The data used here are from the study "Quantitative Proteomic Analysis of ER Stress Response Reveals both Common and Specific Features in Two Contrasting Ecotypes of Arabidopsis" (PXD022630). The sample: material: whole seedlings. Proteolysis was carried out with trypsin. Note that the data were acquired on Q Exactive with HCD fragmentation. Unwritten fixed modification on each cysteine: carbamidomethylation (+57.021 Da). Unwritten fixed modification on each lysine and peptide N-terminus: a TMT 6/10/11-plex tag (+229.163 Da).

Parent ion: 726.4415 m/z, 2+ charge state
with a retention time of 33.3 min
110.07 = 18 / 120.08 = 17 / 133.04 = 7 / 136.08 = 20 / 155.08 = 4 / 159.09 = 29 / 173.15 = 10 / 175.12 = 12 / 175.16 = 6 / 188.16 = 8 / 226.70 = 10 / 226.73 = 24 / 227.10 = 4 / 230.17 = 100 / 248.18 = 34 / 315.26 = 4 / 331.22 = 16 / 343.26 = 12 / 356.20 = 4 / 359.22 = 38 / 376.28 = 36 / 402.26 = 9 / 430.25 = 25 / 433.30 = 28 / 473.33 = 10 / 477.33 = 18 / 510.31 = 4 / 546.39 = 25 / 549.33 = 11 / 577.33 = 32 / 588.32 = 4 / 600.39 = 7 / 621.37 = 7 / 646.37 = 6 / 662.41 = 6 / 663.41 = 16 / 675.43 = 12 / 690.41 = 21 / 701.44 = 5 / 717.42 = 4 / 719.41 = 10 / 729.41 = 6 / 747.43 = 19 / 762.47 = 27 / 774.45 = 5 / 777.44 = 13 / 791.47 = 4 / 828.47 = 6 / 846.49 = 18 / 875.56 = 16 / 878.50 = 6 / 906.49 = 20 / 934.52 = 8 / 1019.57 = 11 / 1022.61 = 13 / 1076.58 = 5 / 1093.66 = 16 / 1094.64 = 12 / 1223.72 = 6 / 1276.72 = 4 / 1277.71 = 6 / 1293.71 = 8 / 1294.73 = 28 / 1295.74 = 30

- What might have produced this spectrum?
  EAFLSELGK
Certainty: 99%
Also possible: none in contention

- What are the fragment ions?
  376.28 [y_1], 433.30 [y_2], 546.39 [y_3], 675.43 [y_4], 762.47 [y_5], 875.56 [y_6], 1022.61 [y_7], 1093.66 [y_8], 359.22 [b_1], 430.25 [b_2], 577.33 [b_3], 690.41 [b_4], 777.44 [b_5], 906.49 [b_6], 1019.57 [b_7], 1076.58 [b_8], 331.22 [a_1], 402.26 [a_2], 549.33 [a_3], 662.41 [a_4], 878.50 [a_6], 717.42 [prec-18(2+)], 120.08 [immonium F], 230.17 [cleaved tag]

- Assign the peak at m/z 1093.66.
  The m/z 1093.66 peak is y_8, meaning the last 8 residues (AFLSELGK), charge 1+.

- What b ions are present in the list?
  b1, b2, b3, b4, b5, b6, b7 and b8.

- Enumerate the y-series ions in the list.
  y1, y2, y3, y4, y5, y6, y7 and y8.